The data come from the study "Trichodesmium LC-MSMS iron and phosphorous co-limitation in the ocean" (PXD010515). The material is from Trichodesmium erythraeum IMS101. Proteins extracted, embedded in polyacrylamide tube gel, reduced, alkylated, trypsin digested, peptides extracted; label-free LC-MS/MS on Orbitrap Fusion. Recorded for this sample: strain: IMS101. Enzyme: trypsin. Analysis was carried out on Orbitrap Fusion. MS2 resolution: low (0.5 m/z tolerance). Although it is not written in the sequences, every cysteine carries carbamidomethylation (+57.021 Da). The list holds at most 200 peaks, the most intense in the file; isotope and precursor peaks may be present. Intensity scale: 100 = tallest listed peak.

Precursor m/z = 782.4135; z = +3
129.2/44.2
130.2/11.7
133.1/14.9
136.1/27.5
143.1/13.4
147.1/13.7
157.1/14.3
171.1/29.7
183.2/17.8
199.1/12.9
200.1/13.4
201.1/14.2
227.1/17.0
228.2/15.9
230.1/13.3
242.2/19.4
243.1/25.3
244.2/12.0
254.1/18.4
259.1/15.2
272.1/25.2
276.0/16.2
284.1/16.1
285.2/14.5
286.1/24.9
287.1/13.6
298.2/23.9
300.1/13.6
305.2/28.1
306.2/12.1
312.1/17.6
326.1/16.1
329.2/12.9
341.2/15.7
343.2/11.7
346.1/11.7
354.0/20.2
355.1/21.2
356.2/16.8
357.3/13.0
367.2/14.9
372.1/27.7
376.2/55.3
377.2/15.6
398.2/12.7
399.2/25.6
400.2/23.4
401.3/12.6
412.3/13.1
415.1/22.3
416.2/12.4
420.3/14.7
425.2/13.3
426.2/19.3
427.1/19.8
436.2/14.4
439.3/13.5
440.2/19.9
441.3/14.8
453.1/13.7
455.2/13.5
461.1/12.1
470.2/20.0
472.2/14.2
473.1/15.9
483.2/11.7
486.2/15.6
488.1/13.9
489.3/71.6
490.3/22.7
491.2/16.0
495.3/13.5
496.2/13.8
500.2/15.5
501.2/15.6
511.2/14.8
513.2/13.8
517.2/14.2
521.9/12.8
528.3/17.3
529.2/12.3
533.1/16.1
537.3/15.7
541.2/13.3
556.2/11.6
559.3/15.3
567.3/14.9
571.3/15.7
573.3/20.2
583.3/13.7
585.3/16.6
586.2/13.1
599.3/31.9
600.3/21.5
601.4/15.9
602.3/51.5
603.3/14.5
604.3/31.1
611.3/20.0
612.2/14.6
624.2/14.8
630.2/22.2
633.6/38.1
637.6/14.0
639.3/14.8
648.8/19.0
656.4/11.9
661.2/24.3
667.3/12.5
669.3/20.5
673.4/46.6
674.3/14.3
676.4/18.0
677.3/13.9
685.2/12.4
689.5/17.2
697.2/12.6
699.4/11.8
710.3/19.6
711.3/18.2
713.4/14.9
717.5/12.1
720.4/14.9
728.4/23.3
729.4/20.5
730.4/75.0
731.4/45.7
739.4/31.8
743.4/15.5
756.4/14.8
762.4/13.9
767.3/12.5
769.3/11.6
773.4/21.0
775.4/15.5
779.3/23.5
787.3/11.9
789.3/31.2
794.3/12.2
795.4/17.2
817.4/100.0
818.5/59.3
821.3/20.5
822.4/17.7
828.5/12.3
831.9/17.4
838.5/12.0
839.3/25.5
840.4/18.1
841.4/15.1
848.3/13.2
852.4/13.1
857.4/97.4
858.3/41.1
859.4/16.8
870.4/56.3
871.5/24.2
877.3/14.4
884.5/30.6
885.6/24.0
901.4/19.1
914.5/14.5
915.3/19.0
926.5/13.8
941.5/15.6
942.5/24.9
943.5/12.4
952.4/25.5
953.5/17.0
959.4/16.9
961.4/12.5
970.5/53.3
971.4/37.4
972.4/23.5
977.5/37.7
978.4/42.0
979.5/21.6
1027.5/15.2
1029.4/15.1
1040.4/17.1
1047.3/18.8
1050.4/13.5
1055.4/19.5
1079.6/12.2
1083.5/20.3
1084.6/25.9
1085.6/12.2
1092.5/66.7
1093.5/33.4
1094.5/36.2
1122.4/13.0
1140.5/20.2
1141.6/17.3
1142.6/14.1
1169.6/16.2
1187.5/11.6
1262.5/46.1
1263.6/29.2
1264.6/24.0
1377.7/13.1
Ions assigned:
147.1 → y1
305.2 → y3
376.2 → y4
489.3 → y5
602.3 → y6
673.4 → y7
730.4 → y8
817.4 → y9
977.5 → y10
1092.5 → y11
1262.5 → y13
486.2 → b4
599.3 → b5
728.4 → b6
857.4 → b7
970.5 → b8
1083.5 → b9
1140.5 → b10
472.2 → y5-NH3
710.3 → b6-H2O
952.4 → b8-H2O
329.2 → a3
200.1 → a2 or y2-H2O
377.2 → y4+i
490.3 → y5+i
674.3 → y7+i
731.4 → y8+i
818.5 → y9+i
858.3 → b7+i
953.5 → b8-H2O+i
971.4 → b8+i
1093.5 → y11+i
1141.6 → b10+i
1263.6 → y13+i
Interpretation: VKEEIEEIIGLDCSGAILASAK (confident, 99%)
Chemical formula: C101H173N25O36S; Mass error: -0.4 ppm; Bonds covered: 17 of 21; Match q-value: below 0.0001; Protein match: Elongation factor 4 (lepA, Q112D2); Species: Trichodesmium erythraeum; Observed mass: 2344.219 Da